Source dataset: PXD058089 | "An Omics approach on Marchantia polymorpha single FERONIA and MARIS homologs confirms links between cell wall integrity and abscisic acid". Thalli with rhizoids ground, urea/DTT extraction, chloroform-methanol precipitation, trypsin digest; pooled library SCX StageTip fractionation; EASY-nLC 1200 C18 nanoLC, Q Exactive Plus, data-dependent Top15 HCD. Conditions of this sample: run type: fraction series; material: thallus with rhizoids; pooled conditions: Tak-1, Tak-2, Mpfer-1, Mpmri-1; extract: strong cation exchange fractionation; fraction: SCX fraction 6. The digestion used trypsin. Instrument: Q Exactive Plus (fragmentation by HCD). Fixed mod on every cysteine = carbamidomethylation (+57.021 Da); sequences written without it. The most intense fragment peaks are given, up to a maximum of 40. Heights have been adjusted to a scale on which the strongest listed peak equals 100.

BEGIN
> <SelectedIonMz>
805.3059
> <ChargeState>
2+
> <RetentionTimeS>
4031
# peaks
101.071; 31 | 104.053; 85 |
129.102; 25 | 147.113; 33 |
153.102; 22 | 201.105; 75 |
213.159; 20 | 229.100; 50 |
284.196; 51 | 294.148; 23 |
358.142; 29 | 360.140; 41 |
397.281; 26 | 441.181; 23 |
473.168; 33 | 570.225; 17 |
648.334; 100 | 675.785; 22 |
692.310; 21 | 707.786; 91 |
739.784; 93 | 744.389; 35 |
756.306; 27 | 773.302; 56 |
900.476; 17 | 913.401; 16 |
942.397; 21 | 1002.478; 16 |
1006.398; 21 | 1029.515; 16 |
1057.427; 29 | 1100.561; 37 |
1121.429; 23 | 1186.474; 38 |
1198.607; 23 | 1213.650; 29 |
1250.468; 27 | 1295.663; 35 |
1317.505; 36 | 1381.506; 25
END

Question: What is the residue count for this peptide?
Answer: 12 residues.

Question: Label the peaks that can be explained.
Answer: 147.113 = y1 | 294.148 = y2 | 441.181 = y3 | 570.225 = y4 | 756.306 = y5 | 1006.398 = y7 | 1121.429 = y8 | 1250.468 = y9 | 1381.506 = y10 | 739.784 = y11 2+ | 229.100 = b2 | 360.140 = b3 | 129.102 = y1-H2O | 692.310 = y5-CH4SO | 942.397 = y7-CH4SO | 1057.427 = y8-CH4SO | 1186.474 = y9-CH4SO | 1317.505 = y10-CH4SO | 707.786 = y11-CH4SO 2+ | 201.105 = a2 | 773.302 = p-CH4SO 2+ | 358.142 = internal PME | 473.168 = internal PMED | 104.053 = immonium M

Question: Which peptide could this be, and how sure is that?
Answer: MPMEDSYWEM[Oxidation]M[Oxidation]K (99%)